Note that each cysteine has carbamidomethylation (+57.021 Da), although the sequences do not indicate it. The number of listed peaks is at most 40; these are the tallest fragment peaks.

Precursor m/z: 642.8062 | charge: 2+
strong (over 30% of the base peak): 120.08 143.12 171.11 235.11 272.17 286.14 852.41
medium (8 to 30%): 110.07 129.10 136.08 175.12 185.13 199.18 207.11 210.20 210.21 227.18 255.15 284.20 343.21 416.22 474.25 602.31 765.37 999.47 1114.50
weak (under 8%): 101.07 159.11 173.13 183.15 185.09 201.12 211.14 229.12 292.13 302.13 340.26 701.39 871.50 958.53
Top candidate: GLDFSYQMAPR
Match probability: 0.99
PTMs: none; Elemental formula: C57H85N15O17S; Monoisotopic mass: 1283.5969 Da; Error: +0.8 ppm; Explained intensity: 73%; Cleavages seen: 9 of 10; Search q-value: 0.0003; Measured neutral mass: 1283.598 Da; Order not fixed by the main ion series: G1-L2
Explained peaks:
- immonium Q, 101.07
- immonium F, 120.08
- immonium Y, 136.08
- a(2), 143.12
- b(2), 171.11
- y(1), 175.12
- int. LD-CO, 201.12
- int. FS-CO, 207.11
- int. LD, 229.12
- int. FS, 235.11
- y(2)-NH3, 255.15
- y(2), 272.17
- b(3), 286.14
- int. YQ, 292.13
- y(3), 343.21
- y(4), 474.25
- y(5), 602.31
- y(6), 765.37
- y(7), 852.41
- y(8), 999.47
- y(9), 1114.50

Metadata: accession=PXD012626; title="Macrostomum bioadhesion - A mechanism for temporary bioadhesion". Sample species: Macrostomum lignano. Sample details: strain: DV1. Digestion protease: trypsin. Instrument used: Q Exactive. Fragmentation used: HCD.